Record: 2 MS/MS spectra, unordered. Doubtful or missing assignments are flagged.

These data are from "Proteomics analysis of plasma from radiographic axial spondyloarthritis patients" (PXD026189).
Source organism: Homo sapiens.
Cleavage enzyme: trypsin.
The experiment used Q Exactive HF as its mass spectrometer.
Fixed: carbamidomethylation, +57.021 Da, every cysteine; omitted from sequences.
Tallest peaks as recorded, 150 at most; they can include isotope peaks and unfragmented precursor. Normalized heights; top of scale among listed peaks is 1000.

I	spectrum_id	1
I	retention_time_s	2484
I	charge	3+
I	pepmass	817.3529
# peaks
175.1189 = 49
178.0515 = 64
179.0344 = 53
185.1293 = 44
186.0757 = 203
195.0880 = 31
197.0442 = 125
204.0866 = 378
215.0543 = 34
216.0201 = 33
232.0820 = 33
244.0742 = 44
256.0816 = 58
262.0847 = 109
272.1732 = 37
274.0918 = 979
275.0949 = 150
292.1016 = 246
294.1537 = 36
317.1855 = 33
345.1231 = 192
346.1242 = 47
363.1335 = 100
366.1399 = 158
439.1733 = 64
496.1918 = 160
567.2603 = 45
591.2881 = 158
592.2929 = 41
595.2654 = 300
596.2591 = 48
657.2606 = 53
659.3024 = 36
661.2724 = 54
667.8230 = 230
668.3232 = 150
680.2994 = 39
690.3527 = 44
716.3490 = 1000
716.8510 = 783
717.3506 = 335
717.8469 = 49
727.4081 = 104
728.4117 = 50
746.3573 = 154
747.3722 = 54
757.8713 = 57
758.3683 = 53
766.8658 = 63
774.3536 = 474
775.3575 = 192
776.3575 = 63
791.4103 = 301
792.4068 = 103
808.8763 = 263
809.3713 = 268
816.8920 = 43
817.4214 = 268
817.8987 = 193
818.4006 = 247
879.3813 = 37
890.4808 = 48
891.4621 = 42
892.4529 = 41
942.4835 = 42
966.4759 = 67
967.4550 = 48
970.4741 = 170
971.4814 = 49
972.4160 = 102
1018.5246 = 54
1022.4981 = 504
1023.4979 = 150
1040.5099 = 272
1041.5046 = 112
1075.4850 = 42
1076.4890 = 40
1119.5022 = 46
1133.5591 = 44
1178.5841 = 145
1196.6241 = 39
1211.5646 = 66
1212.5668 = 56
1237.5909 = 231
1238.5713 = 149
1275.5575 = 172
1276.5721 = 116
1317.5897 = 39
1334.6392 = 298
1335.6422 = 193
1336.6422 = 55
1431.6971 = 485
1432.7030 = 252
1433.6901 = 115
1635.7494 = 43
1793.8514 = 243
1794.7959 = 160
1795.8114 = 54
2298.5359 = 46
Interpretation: unassigned

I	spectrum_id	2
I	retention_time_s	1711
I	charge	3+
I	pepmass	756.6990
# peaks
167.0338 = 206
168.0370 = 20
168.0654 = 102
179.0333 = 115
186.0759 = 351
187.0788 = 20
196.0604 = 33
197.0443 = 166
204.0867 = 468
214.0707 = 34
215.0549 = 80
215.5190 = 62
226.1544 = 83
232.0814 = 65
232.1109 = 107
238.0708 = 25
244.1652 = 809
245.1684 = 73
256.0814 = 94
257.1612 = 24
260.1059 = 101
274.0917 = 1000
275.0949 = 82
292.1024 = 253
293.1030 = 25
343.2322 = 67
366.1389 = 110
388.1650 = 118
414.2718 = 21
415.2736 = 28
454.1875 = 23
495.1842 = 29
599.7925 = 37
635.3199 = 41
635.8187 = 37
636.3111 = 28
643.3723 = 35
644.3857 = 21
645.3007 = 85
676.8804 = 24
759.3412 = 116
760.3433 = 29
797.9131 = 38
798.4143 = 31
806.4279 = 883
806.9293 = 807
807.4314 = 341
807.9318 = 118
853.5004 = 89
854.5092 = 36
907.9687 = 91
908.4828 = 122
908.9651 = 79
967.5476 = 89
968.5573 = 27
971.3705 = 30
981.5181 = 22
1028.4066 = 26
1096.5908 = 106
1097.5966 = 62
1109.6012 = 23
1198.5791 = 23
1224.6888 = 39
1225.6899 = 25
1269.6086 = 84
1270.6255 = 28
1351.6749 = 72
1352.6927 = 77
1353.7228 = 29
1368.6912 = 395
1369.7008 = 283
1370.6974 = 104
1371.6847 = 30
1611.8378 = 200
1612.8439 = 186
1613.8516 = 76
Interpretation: CVQKENPLT(+656.23)QAVPK
P(correct): 90%
Fragment matches:
- 244.17: y(2) +PK
- 343.23: y(3) +V
- 414.27: y(4) +A
- 643.37: y(6) +TQ
- 853.50: y(8) +PL
- 967.55: y(9) +N
- 1096.59: y(10) +E
- 1224.69: y(11) +K
- 676.88: y(12)++ +Q
- 260.11: b(2) +CV
- 388.17: b(3) +Q
- 645.30: b(5) +KE
- 759.34: b(6) +N
- 1198.58: b(10)
- 599.79: b(10)++
- 1269.61: b(11) +A
- 635.32: b(11)++
- 1368.69: b(12) +V
- 226.15: y(2)-H2O
- 1351.67: b(12)-NH3
- 232.11: a(2)
- 168.07: ox HexNAc-2H2O
- 186.08: ox HexNAc-H2O
- 204.09: ox HexNAc
- 274.09: ox NeuAc-H2O
- 292.10: ox NeuAc
- 366.14: ox HexHexNAc
- 806.43: Y0++
- 907.97: Y1++
- 1611.84: Y0
- 257.16: int(QK)
- 187.08: ox HexNAc-H2O 13C
- 245.17: y(2) 13C
- 275.09: ox NeuAc-H2O 13C
- 293.10: ox NeuAc 13C
- 635.82: b(11)++ 13C
- 760.34: b(6) 13C
- 806.93: Y0++ 13C
- 807.43: Y0++ 13C2
- 807.93: Y0++ 13C3
- 854.51: y(8) 13C
- 968.56: y(9) 13C
- 1097.60: y(10) 13C
- 1225.69: y(11) 13C
- 1369.70: b(12) 13C
- 1370.70: b(12) 13C2
- 1612.84: Y0 13C
- 1613.85: Y0 13C2